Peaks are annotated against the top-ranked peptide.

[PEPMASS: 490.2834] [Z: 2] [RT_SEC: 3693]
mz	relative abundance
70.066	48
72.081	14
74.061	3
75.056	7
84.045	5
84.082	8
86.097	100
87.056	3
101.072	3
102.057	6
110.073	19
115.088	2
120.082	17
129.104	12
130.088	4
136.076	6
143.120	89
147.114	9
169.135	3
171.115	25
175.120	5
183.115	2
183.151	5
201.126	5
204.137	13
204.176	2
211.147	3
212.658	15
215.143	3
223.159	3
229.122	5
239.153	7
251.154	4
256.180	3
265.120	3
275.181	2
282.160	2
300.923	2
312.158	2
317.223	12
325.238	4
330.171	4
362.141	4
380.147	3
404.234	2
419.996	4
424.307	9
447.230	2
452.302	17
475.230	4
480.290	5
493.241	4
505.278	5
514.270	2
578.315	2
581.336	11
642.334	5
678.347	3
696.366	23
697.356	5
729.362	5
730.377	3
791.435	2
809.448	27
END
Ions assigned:
- y1 +K, 147.11
- y2 +G, 204.14
- y3 +L, 317.22
- y4 +Y, 480.29
- y5 +T, 581.34
- y6 +D, 696.37
- y7 +L, 809.45
- b2 +GI, 171.12
- y1-18, 129.10
- y1-17, 130.09
- y6-18, 678.35
- y7-18, 791.44
- a2, 143.12
- LD-28 internal, 201.13
- LD internal, 229.12
- TY internal, 265.12
- LDT-18 internal, 312.16
- LDT internal, 330.17
- DTY-18 internal, 362.14
- DTY internal, 380.15
- imm(T), 74.06
- imm(K-17), 84.08
- imm(L/I), 86.10
- imm(Y), 136.08
Sequence: GILDTYLGK - 0.99
Modified residues: none
Calculated monoisotopic mass: 978.5386 Da
Precursor mass error: +13.9 ppm
Explained intensity: 59%
Bonds covered: 7 of 8
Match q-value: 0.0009
Peptide ends: one end was not made by the enzyme
Residues whose order the peaks leave open: G1-I2

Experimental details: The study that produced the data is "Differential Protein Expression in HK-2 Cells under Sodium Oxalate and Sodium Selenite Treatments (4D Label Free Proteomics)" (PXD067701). Source organism: Homo sapiens. Conditions of this sample: strain: HK-2; material: cells. Digestion protease: trypsin. The measurements used Q Exactive as the mass spectrometer and HCD for fragmentation.